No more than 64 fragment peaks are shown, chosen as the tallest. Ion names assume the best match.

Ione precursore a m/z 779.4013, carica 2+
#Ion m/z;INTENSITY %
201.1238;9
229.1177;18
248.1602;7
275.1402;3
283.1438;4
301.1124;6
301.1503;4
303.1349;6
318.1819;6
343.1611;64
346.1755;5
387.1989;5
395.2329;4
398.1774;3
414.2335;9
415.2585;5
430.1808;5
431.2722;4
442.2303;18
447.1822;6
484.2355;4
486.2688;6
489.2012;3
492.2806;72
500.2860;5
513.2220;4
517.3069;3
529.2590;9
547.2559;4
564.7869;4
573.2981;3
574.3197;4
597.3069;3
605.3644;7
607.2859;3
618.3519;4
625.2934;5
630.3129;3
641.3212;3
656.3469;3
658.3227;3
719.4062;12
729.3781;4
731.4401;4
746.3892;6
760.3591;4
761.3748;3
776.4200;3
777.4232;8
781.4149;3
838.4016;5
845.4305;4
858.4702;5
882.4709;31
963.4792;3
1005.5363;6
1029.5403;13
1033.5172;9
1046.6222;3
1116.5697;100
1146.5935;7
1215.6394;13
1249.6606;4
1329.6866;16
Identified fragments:
mz,ion
248.1602,y2 +TK
395.2329,y3 +F
492.2806,y4 +P
605.3644,y5 +L
719.4062,y6 +N
882.4709,y7 +Y
1029.5403,y8 +F
1116.5697,y9 +S
1215.6394,y10 +V
1329.6866,y11 +N
229.1177,b2 +DI
343.1611,b3 +N
442.2303,b4 +V
529.2590,b5 +S
658.3227,b6-H2O
201.1238,a2
414.2335,a4
301.1503,internal NVS
346.1755,internal PFT
ID: DINVSFYNLPFTK (0.99)
PTMs: none; Chemical formula: C74H108N16O21; Explained intensity: 67%; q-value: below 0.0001; Order not shown by the fragments: D1-I2, T12-K13

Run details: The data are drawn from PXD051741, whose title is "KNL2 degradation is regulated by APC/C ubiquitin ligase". The sample analysed here came from Arabidopsis thaliana. Sample details: extract: IgG bead affinity purification, in-gel tryptic digest. Peptides were generated by digestion with trypsin. Tandem mass spectra were obtained on maXis.